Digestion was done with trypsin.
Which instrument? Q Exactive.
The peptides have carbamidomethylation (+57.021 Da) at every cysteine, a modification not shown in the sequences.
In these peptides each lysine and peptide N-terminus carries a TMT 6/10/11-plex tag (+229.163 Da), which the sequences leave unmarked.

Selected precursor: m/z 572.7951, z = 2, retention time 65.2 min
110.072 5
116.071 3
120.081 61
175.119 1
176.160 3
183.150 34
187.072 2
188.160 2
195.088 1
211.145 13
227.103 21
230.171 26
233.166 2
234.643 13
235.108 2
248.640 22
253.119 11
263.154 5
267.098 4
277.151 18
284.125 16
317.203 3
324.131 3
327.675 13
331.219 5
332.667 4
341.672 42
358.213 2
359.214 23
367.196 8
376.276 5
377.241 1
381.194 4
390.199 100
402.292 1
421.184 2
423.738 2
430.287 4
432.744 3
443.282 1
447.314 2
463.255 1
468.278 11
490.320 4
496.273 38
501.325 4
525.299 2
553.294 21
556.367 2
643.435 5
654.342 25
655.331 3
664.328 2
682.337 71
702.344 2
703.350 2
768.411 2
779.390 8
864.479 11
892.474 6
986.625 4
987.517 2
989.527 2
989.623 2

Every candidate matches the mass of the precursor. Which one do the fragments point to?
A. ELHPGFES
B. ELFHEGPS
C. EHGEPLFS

C (EHGEPLFS). The matched b and y ions number 1 for A, 1 for B and 10 for C.

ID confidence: probable
Annotation: 110.072 immonium H, 120.081 immonium F, 183.150 internal PL-CO, 187.072 internal GE, 195.088 internal HG, 211.145 internal PL, 227.103 internal EP, 230.171 tag ion, 235.108 y2-H2O, 253.119 y2, 284.125 internal GEP, 324.131 internal HGE, 331.219 a1, 332.667 b4-H2O 2+, 341.672 b4 2+, 358.213 internal PLF, 359.214 b1, 381.194 b5-H2O 2+, 390.199 b5 2+, 421.184 internal HGEP, 463.255 y4, 468.278 a2, 496.273 b2, 525.299 a3, 553.294 b3, 654.342 a4, 664.328 b4-H2O, 682.337 b4, 779.390 b5, 864.479 a6, 892.474 b6